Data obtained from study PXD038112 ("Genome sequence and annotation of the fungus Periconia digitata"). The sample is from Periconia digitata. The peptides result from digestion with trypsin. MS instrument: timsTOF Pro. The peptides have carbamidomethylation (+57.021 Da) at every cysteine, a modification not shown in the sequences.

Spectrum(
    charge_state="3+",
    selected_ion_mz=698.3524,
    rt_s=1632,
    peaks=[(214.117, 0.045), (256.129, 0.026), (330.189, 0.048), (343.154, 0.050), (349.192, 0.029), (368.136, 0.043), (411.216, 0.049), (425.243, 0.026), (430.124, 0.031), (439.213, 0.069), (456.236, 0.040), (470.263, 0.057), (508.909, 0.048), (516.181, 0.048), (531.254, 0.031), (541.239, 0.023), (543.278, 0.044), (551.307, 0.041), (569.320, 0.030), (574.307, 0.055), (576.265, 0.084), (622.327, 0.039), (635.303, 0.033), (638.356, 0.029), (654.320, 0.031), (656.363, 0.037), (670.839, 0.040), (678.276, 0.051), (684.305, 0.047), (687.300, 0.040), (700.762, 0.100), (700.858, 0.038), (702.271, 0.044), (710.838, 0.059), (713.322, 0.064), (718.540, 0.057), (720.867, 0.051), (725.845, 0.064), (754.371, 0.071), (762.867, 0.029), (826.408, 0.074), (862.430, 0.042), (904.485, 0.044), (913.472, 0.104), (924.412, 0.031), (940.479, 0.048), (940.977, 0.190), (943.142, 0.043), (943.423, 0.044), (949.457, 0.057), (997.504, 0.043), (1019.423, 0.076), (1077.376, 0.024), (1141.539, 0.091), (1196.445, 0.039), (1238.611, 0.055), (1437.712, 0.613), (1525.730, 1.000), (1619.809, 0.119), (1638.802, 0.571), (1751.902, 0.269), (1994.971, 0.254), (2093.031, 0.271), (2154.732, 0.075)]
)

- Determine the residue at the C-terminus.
  Arginine, R.

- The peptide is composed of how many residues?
  Residue count: 19.

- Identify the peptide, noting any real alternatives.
  VNEILSPAQSIDIHNAESR
P(correct): 99%

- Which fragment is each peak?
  {"y5+": 576.265, "y6+": 713.322, "y7+": 826.408, "y10+": 1141.539, "y11++": 635.303, "y12++": 670.839, "y13+": 1437.712, "y14++": 762.867, "y17++": 940.479, "y18++": 997.504, "b2+": 214.117, "b3+": 343.154, "b4+": 456.236, "b5+": 569.320, "b6+": 656.363, "y8-NH3+": 924.412, "y13-NH3++": 710.838, "y14-NH3++": 754.371, "y15-H2O+": 1619.809, "b4-NH3+": 439.213, "b5-H2O+": 551.307, "b6-H2O+": 638.356, "precursor+": 2093.031, "SPA internal": 256.129}

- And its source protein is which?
  Folylpolyglutamate synthase (PDIGIT_LOCUS11821, A0A9W4XNS0), residues 448 to 466.

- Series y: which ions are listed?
  y5, y6, y7, y10, y11, y12, y13, y14, y17 and y18.